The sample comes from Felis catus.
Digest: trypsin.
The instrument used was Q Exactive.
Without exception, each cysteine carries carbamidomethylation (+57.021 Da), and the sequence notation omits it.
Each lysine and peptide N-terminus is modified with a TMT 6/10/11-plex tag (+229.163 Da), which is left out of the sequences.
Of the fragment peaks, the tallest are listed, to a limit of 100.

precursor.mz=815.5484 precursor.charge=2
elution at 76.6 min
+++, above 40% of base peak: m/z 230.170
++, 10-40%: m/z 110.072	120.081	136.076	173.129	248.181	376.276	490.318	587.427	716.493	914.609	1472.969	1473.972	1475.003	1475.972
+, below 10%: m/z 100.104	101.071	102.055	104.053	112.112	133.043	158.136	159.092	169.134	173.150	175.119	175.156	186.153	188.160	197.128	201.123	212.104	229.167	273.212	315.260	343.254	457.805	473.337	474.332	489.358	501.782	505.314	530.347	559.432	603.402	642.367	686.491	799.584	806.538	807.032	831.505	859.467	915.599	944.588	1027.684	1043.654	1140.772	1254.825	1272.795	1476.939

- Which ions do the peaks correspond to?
  m/z 376.276: y1 +K
m/z 490.318: y2 +N
m/z 603.402: y3 +I
m/z 716.493: y4 +L
m/z 831.505: y5 +D
m/z 944.588: y6 +L
m/z 1043.654: y7 +V
m/z 587.427: b1 +K
m/z 686.491: b2 +V
m/z 799.584: b3 +L
m/z 914.609: b4 +D
m/z 457.805: b4²⁺
m/z 1027.684: b5 +L
m/z 1140.772: b6 +I
m/z 1254.825: b7 +N
m/z 559.432: a1
m/z 806.538: p-H2O²⁺
m/z 807.032: p-NH3²⁺
m/z 230.170: tag ion

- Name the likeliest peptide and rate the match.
  1. KVLDLINK - firm

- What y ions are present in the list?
  y1, y2, y3, y4, y5, y6 and y7.

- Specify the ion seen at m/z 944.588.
  m/z 944.588 represents y6, namely the last 6 residues (LDLINK), charge 1+.